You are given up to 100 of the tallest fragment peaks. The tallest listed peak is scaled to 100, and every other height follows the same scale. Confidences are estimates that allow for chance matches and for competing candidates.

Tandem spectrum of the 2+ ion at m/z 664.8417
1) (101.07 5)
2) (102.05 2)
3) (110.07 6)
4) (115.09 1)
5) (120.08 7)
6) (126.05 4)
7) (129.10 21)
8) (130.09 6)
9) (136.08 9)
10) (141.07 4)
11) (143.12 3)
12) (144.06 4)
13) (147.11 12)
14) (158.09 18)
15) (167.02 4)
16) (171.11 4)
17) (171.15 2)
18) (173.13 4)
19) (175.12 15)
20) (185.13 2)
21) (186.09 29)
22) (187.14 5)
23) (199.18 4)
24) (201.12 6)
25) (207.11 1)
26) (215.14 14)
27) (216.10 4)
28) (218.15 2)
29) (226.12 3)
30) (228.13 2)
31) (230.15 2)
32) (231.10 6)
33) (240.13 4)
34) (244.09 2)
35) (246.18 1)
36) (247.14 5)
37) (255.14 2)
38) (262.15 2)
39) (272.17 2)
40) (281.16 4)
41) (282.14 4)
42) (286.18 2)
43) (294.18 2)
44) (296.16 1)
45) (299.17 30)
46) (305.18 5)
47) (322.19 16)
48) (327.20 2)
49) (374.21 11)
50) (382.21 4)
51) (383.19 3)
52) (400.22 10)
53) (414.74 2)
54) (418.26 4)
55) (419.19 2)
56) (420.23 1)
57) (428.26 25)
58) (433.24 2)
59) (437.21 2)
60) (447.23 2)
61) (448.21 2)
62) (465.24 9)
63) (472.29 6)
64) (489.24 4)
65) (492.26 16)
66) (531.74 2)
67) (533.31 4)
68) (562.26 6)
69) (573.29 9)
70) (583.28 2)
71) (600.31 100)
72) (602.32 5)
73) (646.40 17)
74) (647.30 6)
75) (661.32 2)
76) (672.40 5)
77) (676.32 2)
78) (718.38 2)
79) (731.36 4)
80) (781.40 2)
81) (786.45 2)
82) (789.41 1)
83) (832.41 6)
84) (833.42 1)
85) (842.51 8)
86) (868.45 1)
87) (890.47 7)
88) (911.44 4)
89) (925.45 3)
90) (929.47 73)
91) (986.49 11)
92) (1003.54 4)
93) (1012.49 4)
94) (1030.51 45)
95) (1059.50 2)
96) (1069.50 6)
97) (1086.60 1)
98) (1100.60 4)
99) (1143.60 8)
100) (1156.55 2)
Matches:
1. NAITPTEIDAQR, probability 99%
Modified residues: none
Monoisotopic mass: 1327.6732 Da
Matched intensity: 38%
Backbone bonds with an ion: 9 of 11
Source protein: Uncharacterized protein (VC_0913, Q9KTI9)
Species: Vibrio cholerae
Observed mass: 1327.669 Da
Order not shown by the fragments: N1-A2, A10-Q11
What each peak is: 101.07 (Q immonium); 102.05 (E immonium); 158.09 (a2); 175.12 (y1); 186.09 (b2); 281.16 (b3-H2O); 282.14 (b3-NH3); 286.18 (AIT internal); 299.17 (b3); 374.21 (y3); 382.21 (b4-H2O); 383.19 (b4-NH3); 400.22 (b4); 465.24 (y8(2+)); 489.24 (y4); 602.32 (y5); 731.36 (y6); 832.41 (y7); 929.47 (y8); 1030.51 (y9); 1143.60 (y10)

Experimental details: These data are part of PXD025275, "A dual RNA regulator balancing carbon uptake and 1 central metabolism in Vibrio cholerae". Sample species: Vibrio cholerae O1 biovar El Tor str. N16961. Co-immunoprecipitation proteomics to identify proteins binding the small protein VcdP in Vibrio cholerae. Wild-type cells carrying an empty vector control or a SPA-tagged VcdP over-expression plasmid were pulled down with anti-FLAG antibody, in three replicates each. Sample conditions: material: cell lysate immunoprecipitate; genotype: wild type with SPA-tagged vcdP over-expression plasmid; treatment: anti-FLAG pull-down; medium: LB; time: mid-log phase. For digestion, trypsin was used. MS2 spectra: HCD, acquired on Q Exactive Plus.